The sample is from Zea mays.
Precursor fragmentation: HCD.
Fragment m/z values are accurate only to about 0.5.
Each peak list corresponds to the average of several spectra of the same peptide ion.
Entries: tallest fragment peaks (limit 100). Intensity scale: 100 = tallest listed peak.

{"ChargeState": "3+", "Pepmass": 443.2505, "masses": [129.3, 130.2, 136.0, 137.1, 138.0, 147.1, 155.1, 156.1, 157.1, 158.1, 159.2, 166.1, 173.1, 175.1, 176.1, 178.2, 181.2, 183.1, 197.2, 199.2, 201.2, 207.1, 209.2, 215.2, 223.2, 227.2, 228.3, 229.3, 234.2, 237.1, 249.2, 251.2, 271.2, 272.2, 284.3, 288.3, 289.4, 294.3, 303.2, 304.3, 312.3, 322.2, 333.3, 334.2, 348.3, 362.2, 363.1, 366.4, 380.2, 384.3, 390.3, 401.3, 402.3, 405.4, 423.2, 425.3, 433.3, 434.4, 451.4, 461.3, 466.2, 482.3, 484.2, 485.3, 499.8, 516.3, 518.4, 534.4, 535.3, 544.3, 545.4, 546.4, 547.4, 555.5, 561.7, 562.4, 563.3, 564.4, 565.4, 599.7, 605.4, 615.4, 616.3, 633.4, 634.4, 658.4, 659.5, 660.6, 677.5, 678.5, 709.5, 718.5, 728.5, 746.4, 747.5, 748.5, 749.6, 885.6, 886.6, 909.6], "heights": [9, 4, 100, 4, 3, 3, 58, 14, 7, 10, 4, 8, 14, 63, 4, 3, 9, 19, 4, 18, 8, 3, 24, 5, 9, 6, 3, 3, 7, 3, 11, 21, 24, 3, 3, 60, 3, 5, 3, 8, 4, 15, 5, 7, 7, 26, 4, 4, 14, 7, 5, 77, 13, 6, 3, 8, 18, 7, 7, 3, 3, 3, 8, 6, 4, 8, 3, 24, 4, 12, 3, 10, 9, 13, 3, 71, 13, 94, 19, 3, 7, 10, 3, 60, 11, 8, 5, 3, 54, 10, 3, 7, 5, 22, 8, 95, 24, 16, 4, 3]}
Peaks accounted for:
m/z 175.1: y1 +R
m/z 288.3: y2 +L
m/z 401.3: y3 +L
m/z 564.4: y4 +Y
m/z 677.5: y5 +L
m/z 748.5: y6 +A
m/z 885.6: y7 +H
m/z 201.2: b2 +EA
m/z 158.1: y1-NH3
m/z 271.2: y2-NH3
m/z 384.3: y3-NH3
m/z 546.4: y4-H2O
m/z 555.5: y9-H2O++
m/z 183.1: b2-H2O
m/z 562.4: b5-H2O
m/z 633.4: b6-H2O
m/z 746.4: b7-H2O
m/z 173.1: a2
m/z 136.0: imm. Y
m/z 402.3: y3 iso1
m/z 563.3: b5-H2O iso1
m/z 565.4: y4 iso1
m/z 634.4: b6-H2O iso1
m/z 678.5: y5 iso1
m/z 747.5: b7-H2O iso1
m/z 749.6: y6 iso1
m/z 886.6: y7 iso1
Ranked matches:
* EAELHALYLLR - 0.99
Monoisotopic mass: 1326.7296 Da